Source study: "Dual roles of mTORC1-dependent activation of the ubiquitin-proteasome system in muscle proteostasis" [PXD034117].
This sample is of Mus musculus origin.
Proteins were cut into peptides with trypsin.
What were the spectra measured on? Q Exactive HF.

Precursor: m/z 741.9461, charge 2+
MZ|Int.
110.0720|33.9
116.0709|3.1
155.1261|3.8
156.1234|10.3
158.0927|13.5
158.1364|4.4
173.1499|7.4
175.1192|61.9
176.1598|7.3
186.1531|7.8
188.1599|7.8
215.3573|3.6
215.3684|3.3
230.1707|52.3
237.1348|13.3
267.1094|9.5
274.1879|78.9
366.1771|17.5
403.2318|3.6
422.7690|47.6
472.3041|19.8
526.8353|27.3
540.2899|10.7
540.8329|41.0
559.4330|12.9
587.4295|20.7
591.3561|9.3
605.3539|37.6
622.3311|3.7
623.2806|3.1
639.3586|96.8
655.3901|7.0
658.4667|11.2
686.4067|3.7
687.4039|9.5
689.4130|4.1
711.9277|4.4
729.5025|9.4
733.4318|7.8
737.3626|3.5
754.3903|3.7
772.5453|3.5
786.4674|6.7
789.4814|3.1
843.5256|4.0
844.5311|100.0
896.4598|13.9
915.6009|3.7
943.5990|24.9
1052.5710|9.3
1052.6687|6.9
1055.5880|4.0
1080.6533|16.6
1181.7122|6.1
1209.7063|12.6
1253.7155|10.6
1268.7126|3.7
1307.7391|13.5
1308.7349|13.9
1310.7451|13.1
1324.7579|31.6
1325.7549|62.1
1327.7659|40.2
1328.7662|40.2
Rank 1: [+229.1629]-K[+229.1629]AADVHEVR
P(correct): 0.99
PTMs: a TMT 6/10/11-plex tag on the N-terminus and a TMT 6/10/11-plex tag on K1 | Precursor mass error: +3.8 ppm | Bonds covered: 8 of 8 | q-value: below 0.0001 | Protein match: Pyruvate kinase PKM (Pkm, P52480) | Protein positions: 247-255 | Protein's organism: Mus musculus | Neutral mass: 1481.878 Da | Order taken from the database: none
Assignments: {"y1": 175.1192, "y2": 274.1879, "y3": 403.2318, "y4": 540.2899, "y5": 639.3586, "y6": 754.3903, "y8": 896.4598, "b1": 587.4295, "b2": 658.4667, "b3": 729.5025, "b4": 844.5311, "b4^2+": 422.7690, "b5": 943.5990, "b5^2+": 472.3041, "b6": 1080.6533, "b6^2+": 540.8329, "b7": 1209.7063, "b7^2+": 605.3539, "y1-NH3": 158.0927, "y5-NH3": 622.3311, "y6-NH3": 737.3626, "a1": 559.4330, "a5": 915.6009, "a6": 1052.6687, "a7": 1181.7122, "precursor-NH3^2+": 733.4318, "int. VH": 237.1348, "int. HE": 267.1094, "int. VHE": 366.1771, "imm(H)": 110.0720, "whole tag": 230.1707}